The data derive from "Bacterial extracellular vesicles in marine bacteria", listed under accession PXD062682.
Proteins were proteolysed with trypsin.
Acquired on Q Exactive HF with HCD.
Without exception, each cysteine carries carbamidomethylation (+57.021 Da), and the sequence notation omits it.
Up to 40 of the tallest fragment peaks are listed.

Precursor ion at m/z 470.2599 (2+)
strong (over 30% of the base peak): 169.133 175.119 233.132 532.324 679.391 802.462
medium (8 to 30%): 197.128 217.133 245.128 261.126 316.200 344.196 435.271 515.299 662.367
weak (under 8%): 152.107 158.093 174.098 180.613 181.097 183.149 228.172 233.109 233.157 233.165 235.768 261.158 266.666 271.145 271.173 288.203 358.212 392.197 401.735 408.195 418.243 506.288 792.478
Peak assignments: {"y1-NH3": 158.093, "y1": 175.119, "b2-CH4SO": 197.128, "int(FP-CO)": 217.133, "a2": 233.132, "int(LF-CO)": 233.165, "int(FP)": 245.128, "b2": 261.126, "int(LF)": 261.158, "y4^2": 266.666, "y2-NH3": 271.173, "y2": 288.203, "b3-CH4SO": 344.196, "int(LFP)": 358.212, "int(FPF)": 392.197, "b3": 408.195, "y3-NH3": 418.243, "y3": 435.271, "y4-NH3": 515.299, "y4": 532.324, "y5-NH3": 662.367, "y5": 679.391, "y6": 792.478}
Candidates, best first: {"M[Oxidation]LFPFLR": "uncertain", "M[Oxidation]IFPFLR": "uncertain"}
These differ only by I and L, which have the same mass.